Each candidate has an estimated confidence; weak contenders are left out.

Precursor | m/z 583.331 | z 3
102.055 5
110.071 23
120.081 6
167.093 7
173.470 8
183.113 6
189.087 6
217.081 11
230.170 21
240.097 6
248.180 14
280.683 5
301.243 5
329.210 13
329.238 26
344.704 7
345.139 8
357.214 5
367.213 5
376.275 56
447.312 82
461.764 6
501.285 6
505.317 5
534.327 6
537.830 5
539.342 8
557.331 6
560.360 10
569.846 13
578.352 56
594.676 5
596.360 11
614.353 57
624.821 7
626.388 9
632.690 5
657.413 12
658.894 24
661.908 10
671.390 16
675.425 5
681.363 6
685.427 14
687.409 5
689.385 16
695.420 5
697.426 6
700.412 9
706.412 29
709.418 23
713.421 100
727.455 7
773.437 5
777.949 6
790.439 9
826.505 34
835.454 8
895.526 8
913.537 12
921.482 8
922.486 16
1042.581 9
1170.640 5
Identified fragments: 376.275 (y1); 447.312 (y2); 578.352 (y3); 706.412 (y4); 835.454 (y5); 922.486 (y6); 329.238 (b1); 557.331 (b3); 614.353 (b4); 713.421 (b5); 826.505 (b6); 913.537 (b7); 1042.581 (b8); 1170.640 (b9); 689.385 (y4-NH3); 895.526 (b7-H2O); 301.243 (a1); 685.427 (a5); 189.087 (int. SE-CO); 217.081 (int. SE); 345.139 (int. SEQ); 357.214 (int. GVLS); 102.055 (Imm-E); 230.170 (intact tag)
Peptide call: (+229.16)-VPMGVLSEQMAK(+229.16) - 0.99
Formula: C71[13C]8H136N16[15N]2O21S2 | Explained intensity: 63% | Cleavages seen: 10 of 11 | Order not shown by the fragments: P2-M3

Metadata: Species of origin: Thermochaetoides thermophila. Conditions of this sample: strain: CGMCC 3.17990; material: mycelium; medium: CCM medium; time: 3 days growth; temperature: 30, 50 and 55 °C mixed in one TMT set; fraction: 15. The protease used was trypsin. Mass spectrometer: Q Exactive Plus. Fragmentation method: HCD.